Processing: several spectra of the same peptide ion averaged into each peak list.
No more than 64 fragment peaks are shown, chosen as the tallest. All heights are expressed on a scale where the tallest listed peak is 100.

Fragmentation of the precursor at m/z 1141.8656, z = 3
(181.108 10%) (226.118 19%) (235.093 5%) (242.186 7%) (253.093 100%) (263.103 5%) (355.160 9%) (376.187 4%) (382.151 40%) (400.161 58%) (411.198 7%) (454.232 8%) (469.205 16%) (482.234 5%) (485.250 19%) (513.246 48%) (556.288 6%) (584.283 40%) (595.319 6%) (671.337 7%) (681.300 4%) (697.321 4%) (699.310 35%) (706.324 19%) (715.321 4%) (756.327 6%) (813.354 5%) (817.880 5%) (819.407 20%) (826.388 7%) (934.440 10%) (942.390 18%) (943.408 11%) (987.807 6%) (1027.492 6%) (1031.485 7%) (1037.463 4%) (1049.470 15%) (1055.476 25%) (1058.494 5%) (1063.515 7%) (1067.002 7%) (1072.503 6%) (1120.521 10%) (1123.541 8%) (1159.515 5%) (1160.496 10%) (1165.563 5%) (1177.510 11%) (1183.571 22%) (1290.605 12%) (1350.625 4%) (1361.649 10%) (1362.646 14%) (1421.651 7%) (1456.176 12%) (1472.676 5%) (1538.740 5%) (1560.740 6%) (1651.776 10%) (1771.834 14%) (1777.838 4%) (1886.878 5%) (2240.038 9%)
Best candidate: HDFIAN[+0.9840]GGELKPQENPN[+0.9840]AQAIQDDLKDIDSE, probability 0.90 / HDFIAN[+0.9840]GGELKPQEN[+0.9840]PNAQAIQDDLKDIDSE, probability 0.10
The fragments leave the site open.
Modifications: deamidation on N6 and deamidation on N17
Theoretical neutral mass: 3422.5750 Da
Share of listed intensity explained: 83%
Bonds covered: 21 of 30
Order not fixed by the main ion series: H1-D2, P12-E14, P16-N17, A18-Q19, K26-D29, S30-E31
Marked peaks under the best match: 253.09 -> b2; 400.16 -> b3; 513.25 -> b4; 584.28 -> b5; 382.15 -> b3-18; 699.31 -> b6; 1055.48 -> b10; 1183.57 -> b11; 819.41 -> y7; 706.32 -> y6; 485.25 -> a4; 226.12 -> int. PQ; 942.39 -> b9; 469.21 -> int. PQEN; 1049.47 -> y9; 1362.65 -> y12 isotope; 1290.61 -> y11; 1456.18 -> y27^2; 1177.51 -> y10; 943.41 -> b9 isotope; 934.44 -> y8; 1361.65 -> y12; 1160.50 -> y10-17; 1651.78 -> b15; 355.16 -> int. PQE; 826.39 -> b15^2; 242.19 -> int. LK; 1027.49 -> a10; 1560.74 -> y14; 756.33 -> b7; 556.29 -> a5; 235.09 -> y2; 1165.56 -> b11-18; 1472.68 -> y13-17; 1058.49 -> b20-18^2; 263.10 -> int. DF; 813.35 -> b8; 1159.52 -> y10-18; 1886.88 -> y17; 817.88 -> b15-17^2; 1037.46 -> b10-18; 376.19 -> int. DFI; 1350.63 -> b25-18^2

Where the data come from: Sample source (organism): Escherichia coli. Note that fragmentation was by HCD.